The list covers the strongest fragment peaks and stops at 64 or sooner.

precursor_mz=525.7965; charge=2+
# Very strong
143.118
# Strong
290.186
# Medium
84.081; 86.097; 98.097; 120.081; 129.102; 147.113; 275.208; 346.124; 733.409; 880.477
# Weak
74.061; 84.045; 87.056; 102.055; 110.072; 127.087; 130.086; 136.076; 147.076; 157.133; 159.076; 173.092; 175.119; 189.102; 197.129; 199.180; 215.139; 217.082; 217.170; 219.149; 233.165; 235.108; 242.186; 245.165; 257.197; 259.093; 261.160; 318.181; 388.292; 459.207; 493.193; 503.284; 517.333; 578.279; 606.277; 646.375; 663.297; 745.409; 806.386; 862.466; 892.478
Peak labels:
| m/z | ion |
|---|---|
| 84.05 | imm. E-H2O |
| 84.08 | imm. K-NH3 |
| 86.10 | imm. L/I |
| 102.06 | imm. E |
| 120.08 | imm. F |
| 129.10 | y1-H2O |
| 130.09 | y1-NH3 |
| 143.12 | a1 |
| 147.11 | y1 |
| 217.08 | internal SE |
| 235.11 | internal FS |
| 242.19 | internal IK |
| 257.20 | y2-H2O |
| 259.09 | internal EE |
| 275.21 | y2 |
| 290.19 | a2 |
| 318.18 | b2 |
| 346.12 | internal SEE |
| 388.29 | y3 |
| 459.21 | internal SEEI |
| 493.19 | internal FSEE |
| 517.33 | y4 |
| 646.38 | y5 |
| 663.30 | b5 |
| 733.41 | y6 |
| 862.47 | y7-H2O |
| 880.48 | y7 |
Assignment: [Carbamidomethyl]-LFSEEIKK (prob. 0.85)
Calculated monoisotopic mass: 1049.5757 Da
Error: +2.6 ppm
Explained intensity: 84%
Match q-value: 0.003
Protein match: Phosphoglycerate kinase (pgk, L7VTZ3)
Position in protein: 306-313
Species: Thermoclostridium stercorarium
Measured neutral mass: 1049.578 Da
Residues whose order the peaks leave open: none

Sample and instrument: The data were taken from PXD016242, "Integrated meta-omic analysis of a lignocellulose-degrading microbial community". Sample details: organism: SEM1b microbial consortium (Ruminiclostridium thermocellum, Coprothermobacter proteolyticus, Methanothermobacter thermautotrophicus and others); material: cells from culture; medium: spruce cellulose medium; time: 38 h. Proteins were proteolysed with trypsin. Data were collected with HCD fragmentation on Q Exactive.